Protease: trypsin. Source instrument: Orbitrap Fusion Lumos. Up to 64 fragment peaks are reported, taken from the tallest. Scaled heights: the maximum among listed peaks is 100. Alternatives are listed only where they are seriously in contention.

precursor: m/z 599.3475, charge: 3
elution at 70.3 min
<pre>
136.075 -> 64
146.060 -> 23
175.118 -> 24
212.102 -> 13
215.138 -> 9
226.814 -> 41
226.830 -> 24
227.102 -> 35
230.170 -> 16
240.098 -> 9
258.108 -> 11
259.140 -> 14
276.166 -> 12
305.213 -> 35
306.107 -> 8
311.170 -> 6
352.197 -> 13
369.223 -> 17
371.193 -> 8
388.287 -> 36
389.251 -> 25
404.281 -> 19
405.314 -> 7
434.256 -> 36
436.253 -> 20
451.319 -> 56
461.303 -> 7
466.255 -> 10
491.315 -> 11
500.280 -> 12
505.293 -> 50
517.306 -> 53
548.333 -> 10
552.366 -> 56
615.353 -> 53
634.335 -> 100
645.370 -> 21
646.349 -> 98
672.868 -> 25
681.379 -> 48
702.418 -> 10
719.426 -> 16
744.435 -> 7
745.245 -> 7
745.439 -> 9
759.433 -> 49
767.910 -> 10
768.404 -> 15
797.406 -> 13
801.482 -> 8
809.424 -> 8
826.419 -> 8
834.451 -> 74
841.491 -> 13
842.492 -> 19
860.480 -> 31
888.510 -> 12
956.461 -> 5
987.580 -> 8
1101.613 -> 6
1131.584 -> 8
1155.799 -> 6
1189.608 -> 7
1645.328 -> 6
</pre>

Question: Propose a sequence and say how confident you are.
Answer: [+304.2071]-VSLDDPEALTK[+304.2071] (prob. 99%)

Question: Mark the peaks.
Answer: 451.32 y1 | 552.37 y2 | 404.28 b1 | 491.32 b2 | 719.43 b4 | 834.45 b5 | 1131.58 b8 | 305.21 whole tag
Likely also present: [+304.2071]-MYPEEPVYLPPR, charge 3, m/z 598.99; its peaks: 175.12 y1 | 369.22 y3 | 645.37 y5 | 744.44 y6 | 841.49 y7